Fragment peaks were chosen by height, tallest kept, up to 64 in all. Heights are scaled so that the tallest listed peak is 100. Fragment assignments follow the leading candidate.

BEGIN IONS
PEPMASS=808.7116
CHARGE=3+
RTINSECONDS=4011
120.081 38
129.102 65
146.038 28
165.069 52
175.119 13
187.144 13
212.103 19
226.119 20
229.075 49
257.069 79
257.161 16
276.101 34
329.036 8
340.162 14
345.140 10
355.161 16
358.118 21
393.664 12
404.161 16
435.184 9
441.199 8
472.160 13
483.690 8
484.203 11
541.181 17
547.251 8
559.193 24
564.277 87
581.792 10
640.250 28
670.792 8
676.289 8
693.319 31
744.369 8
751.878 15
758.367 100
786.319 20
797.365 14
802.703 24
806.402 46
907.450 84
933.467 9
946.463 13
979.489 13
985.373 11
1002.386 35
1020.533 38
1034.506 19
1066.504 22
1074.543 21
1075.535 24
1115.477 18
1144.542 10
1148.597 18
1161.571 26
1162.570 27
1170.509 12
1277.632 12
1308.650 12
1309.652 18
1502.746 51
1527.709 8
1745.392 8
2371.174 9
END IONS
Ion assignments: y4 = 564.277; y7 = 907.450; y12 = 1502.746; y6 = 806.402; y8 = 1020.533; b2 = 276.101; y5 = 693.319; precursor-H2O(3+) = 802.703; y17-NH3(2+) = 1066.504; b2-CH4SO = 212.103; y9 = 1148.597; PQE internal = 355.161; b3 = 404.161; y12(2+) = 751.878; b3-CH4SO = 340.162; y1 = 175.119; y15(2+) = 946.463; y10 = 1277.632; y4-NH3 = 547.251; y5-NH3 = 676.289
Proposed peptide: M[Oxidation]QQENM[Oxidation]KPQEQLTLEPYER
Conf.: 99%
Modifications: oxidation on M1 and oxidation on M6
Calculated mass: 2423.1097 Da
Precursor mass error: +1.3 ppm
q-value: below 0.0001
Protein's organism: Homo sapiens
Precursor neutral mass: 2423.113 Da
Order taken from the database: M1-Q2, N5-K7, P8-Q9, P16-E18

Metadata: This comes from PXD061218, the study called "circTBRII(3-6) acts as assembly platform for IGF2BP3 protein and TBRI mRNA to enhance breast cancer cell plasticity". The sample is from Homo sapiens. RNA pull-down with biotinylated probes and streptavidin beads from MDA-MB-231 lysate; on-bead trypsin digestion; nano C18 LC-MS/MS (120 min gradient) on Orbitrap Exploris 480, data-dependent top 20 HCD. Experimental condition: strain: MDA-MB-231; material: cell lysate; extract: RNA pull-down with biotinylated antisense probe, on-bead tryptic digest. Protease for the digest: trypsin. For these measurements the instrument was Orbitrap Exploris 480 and fragmentation was done by HCD.